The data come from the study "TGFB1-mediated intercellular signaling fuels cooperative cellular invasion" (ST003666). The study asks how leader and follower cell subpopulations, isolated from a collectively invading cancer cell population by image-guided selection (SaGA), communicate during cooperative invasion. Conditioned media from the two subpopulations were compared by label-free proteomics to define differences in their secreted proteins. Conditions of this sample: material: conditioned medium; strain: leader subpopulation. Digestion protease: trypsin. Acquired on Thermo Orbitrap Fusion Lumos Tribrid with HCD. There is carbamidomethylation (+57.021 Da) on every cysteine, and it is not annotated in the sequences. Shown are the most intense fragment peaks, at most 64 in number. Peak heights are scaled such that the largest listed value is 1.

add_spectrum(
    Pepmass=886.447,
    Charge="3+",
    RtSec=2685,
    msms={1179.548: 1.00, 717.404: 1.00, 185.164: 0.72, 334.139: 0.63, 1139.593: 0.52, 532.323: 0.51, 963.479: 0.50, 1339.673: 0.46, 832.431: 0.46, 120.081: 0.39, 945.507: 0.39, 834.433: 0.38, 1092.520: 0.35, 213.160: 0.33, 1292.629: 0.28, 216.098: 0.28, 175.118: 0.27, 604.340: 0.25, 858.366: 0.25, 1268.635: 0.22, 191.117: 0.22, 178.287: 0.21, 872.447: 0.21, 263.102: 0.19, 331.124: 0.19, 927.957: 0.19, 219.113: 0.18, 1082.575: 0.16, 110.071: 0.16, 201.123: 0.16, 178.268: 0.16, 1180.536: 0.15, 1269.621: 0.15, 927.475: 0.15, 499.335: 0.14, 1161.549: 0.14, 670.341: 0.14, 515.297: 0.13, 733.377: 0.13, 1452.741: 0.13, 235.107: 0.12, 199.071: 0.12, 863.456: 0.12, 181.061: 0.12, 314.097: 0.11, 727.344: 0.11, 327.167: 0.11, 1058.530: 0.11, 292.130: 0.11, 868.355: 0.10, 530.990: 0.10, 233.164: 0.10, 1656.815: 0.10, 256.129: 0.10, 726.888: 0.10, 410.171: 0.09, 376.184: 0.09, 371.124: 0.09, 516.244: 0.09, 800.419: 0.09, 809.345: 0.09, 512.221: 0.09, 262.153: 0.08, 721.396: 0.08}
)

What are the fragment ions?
{"175.12": "y1 +R", "532.32": "y4 +PFL", "717.40": "y6 +GQ", "832.43": "y7 +D", "945.51": "y8 +L", "1082.58": "y9 +H", "1139.59": "y10 +G", "1268.64": "y11 +E", "1339.67": "y12 +A", "670.34": "y12(2+)", "1452.74": "y13 +L", "726.89": "y13(2+)", "800.42": "y14(2+) +F", "872.45": "y16(2+) +SG", "213.16": "b2 +VL", "515.30": "y4-NH3", "927.48": "y17-H2O(2+)", "927.96": "y17-NH3(2+)", "185.16": "a2", "201.12": "int LS", "216.10": "int SQ", "292.13": "int SGF", "331.12": "int SQD", "110.07": "immonium H", "120.08": "immonium F"}

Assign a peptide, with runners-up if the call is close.
VLSQDGSVQSGFLAEGHLDGQPFLR
Assignment confidence: 99%

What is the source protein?
MHC class I polypeptide-related sequence B (MICB, Q29980), residues 34 to 58.

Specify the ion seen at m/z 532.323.
m/z 532.323 is assigned as y4, that is, the last 4 residues (PFLR), charge 1+.